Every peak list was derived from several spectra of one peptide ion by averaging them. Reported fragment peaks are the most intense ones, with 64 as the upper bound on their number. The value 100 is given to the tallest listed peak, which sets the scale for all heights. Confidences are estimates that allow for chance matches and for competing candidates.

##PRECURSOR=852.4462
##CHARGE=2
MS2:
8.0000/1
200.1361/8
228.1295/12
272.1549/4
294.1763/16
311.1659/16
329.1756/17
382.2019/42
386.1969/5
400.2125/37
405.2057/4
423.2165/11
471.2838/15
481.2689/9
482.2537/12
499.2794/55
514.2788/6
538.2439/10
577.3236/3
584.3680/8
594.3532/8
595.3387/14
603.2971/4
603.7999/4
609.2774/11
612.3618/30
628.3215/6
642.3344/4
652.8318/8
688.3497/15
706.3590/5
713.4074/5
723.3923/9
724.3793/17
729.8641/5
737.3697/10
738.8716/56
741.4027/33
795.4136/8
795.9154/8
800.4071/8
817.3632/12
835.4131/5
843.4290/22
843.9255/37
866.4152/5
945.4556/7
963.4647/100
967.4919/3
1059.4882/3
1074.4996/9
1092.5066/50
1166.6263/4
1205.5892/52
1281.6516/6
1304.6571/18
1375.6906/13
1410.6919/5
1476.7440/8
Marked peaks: y2 +FK (294.1763), y3 +E (423.2165), y4 +D (538.2439), y5 +A (609.2774), y6 +K (737.3697), y7 +E (866.4152), y8 +P (963.4647), y9 +E (1092.5066), y10 +L (1205.5892), y10 2+ (603.2971), y11 +V (1304.6571), y11 2+ (652.8318), y12 +A (1375.6906), y12 2+ (688.3497), y13 +T (1476.7440), y13 2+ (738.8716), y14 2+ +L (795.4136), b2 +NL (228.1295), b3 +T (329.1756), b4 +A (400.2125), b5 +V (499.2794), b6 +L (612.3618), b7 +E (741.4027), b9 +PE (967.4919), b11 +KA (1166.6263), b12 +D (1281.6516), b13 +E (1410.6919), y3-H2O (405.2057), y8-H2O (945.4556), y9-H2O (1074.4996), y13-H2O 2+ (729.8641), b3-H2O (311.1659), b4-H2O (382.2019), b5-H2O (481.2689), b6-H2O (594.3532), b6-NH3 (595.3387), b7-H2O (723.3923), b7-NH3 (724.3793), a2 (200.1361), a5 (471.2838), a6 (584.3680), a7 (713.4074), p-H2O 2+ (843.4290), p-NH3 2+ (843.9255), int(TAV) (272.1549), y10 2+ 13C (603.7999), y14 2+ 13C (795.9154)
Proposed sequence: NLTAVLEPEKADEFK
Confidence in the match: 99%
Molecular formula: C76H122N18O26 | Matched intensity: 92% | Bonds covered: 13 of 14 | Species: Zea mays | Order not fixed by the main ion series: F14-K15

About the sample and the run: Sample species: Zea mays. Ions fragmented via CID.